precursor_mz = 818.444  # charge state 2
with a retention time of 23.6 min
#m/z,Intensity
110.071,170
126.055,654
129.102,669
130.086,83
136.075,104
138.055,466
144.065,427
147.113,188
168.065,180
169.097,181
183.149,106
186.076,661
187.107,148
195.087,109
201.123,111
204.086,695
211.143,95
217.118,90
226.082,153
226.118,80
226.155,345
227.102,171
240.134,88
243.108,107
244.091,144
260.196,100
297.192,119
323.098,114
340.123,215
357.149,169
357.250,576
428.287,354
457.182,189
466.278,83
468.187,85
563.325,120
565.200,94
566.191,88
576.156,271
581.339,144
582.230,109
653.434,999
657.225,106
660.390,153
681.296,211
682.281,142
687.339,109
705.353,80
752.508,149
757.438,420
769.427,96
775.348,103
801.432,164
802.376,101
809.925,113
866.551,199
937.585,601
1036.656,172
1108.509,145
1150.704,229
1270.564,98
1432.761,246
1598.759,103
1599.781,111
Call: ENNQNVANVPKAPIK 0.99
Modified residues: none
Elemental formula: C70H118N22O23
Calculated monoisotopic mass: 1634.8740 Da
Explained intensity: 42%
Backbone bonds with an ion: 11 of 14
Protein's organism: Diaphorina citri
Observed mass: 1634.873 Da
Residues whose order the peaks leave open: E1-N2, N3-Q4, P10-K11
Peaks accounted for:
* 653.43 = y6
* 129.10 = y1-H2O
* 937.59 = y9
* 357.25 = y3
* 428.29 = y4
* 1150.70 = y11
* 340.12 = b3-H2O
* 681.30 = b6-H2O
* 866.55 = y8
* 147.11 = y1
* 1036.66 = y10
* 357.15 = int NNQ
* 226.08 = b2-H2O
* 752.51 = y7
* 244.09 = b2
* 682.28 = b6-NH3
* 297.19 = int PKA
* 809.93 = p-NH3++
* 582.23 = b5-H2O
* 260.20 = y2
* 468.19 = b4-H2O
* 130.09 = y1-NH3

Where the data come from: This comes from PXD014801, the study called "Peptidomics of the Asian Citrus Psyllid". Species: Diaphorina citri. The study develops methods to extract endogenous peptides from the Asian citrus psyllid, the insect vector of the bacteria causing Huanglongbing, and describes its native peptidome with a focus on candidate neuropeptides. Phenol, chloroform/methanol and TCA/acetone extraction methods were compared. Enzyme: none (no digestion step). Mass spectrometer used: Orbitrap Fusion Lumos.